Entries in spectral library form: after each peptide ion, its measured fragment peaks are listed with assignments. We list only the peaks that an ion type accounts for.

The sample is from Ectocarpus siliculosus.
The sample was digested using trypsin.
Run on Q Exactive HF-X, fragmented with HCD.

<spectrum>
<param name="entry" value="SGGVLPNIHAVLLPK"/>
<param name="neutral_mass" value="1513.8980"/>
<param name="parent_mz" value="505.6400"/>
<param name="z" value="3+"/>
<peakList>
<pt mz="110.072" intensity="0.076" assignment="immonium H"/>
<pt mz="117.066" intensity="0.312" assignment="a2+"/>
<pt mz="129.102" intensity="0.448" assignment="y1-H2O+"/>
<pt mz="145.061" intensity="0.506" assignment="b2+"/>
<pt mz="147.113" intensity="0.114" assignment="y1+"/>
<pt mz="202.083" intensity="0.529" assignment="b3+"/>
<pt mz="214.119" intensity="0.176" assignment="int GGV"/>
<pt mz="226.155" intensity="0.174" assignment="y2-H2O+"/>
<pt mz="227.138" intensity="0.139" assignment="y2-NH3+"/>
<pt mz="244.166" intensity="1.000" assignment="y2+"/>
<pt mz="273.155" intensity="0.406" assignment="a4+"/>
<pt mz="301.150" intensity="0.205" assignment="b4+"/>
<pt mz="325.187" intensity="0.139" assignment="int LPN"/>
<pt mz="357.250" intensity="0.080" assignment="y3+"/>
<pt mz="502.815" intensity="0.089" assignment="y9++"/>
<pt mz="533.281" intensity="0.101" assignment="int PNIHA"/>
<pt mz="551.342" intensity="0.960" assignment="y10++"/>
<pt mz="607.884" intensity="0.274" assignment="y11++"/>
<pt mz="632.350" intensity="0.127" assignment="int PNIHAV"/>
<pt mz="640.440" intensity="0.105" assignment="y6+"/>
<pt mz="777.499" intensity="0.196" assignment="y7+"/>
<pt mz="1101.677" intensity="0.174" assignment="y10+"/>
</peakList>
</spectrum>
Reliability: 99%

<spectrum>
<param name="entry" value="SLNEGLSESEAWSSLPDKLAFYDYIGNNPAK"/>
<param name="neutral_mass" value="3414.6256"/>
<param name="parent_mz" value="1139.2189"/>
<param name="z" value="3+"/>
<peakList>
<pt mz="244.093" intensity="0.662" assignment="int NE"/>
<pt mz="301.114" intensity="0.493" assignment="int NEG"/>
<pt mz="315.164" intensity="0.398" assignment="b3+"/>
<pt mz="315.203" intensity="0.543" assignment="y3+"/>
<pt mz="341.183" intensity="0.299" assignment="int PDK"/>
<pt mz="444.203" intensity="0.262" assignment="b4+"/>
<pt mz="454.262" intensity="0.209" assignment="int LPDK"/>
<pt mz="483.220" intensity="0.249" assignment="b5-H2O+"/>
<pt mz="501.229" intensity="0.211" assignment="b5+"/>
<pt mz="597.290" intensity="0.199" assignment="b6-NH3+"/>
<pt mz="600.306" intensity="0.528" assignment="y6+"/>
<pt mz="713.396" intensity="0.307" assignment="y7+"/>
<pt mz="876.456" intensity="0.594" assignment="y8+"/>
<pt mz="913.458" intensity="0.749" assignment="y16++"/>
<pt mz="1058.037" intensity="0.186" assignment="b20++"/>
<pt mz="1117.498" intensity="0.215" assignment="b11+"/>
<pt mz="1150.078" intensity="0.223" assignment="y20++"/>
<pt mz="1154.556" intensity="0.647" assignment="y10+"/>
<pt mz="1185.586" intensity="0.285" assignment="y21++"/>
<pt mz="1293.619" intensity="0.803" assignment="y23++"/>
<pt mz="1301.617" intensity="0.631" assignment="y11+"/>
<pt mz="1358.138" intensity="0.355" assignment="y24++"/>
<pt mz="1358.644" intensity="0.703" assignment="y24++ 13C"/>
<pt mz="1372.636" intensity="0.540" assignment="y12+"/>
<pt mz="1393.131" intensity="0.217" assignment="y25-NH3++"/>
<pt mz="1458.196" intensity="0.410" assignment="y26++"/>
<pt mz="1485.694" intensity="0.389" assignment="b27-NH3++"/>
<pt mz="1486.705" intensity="1.000" assignment="y27++"/>
<pt mz="1551.250" intensity="0.260" assignment="b28++"/>
<pt mz="1608.253" intensity="0.238" assignment="y29++"/>
<pt mz="1608.741" intensity="0.521" assignment="y29++ 13C"/>
<pt mz="1825.934" intensity="0.738" assignment="y16+"/>
</peakList>
</spectrum>
Reliability: 99%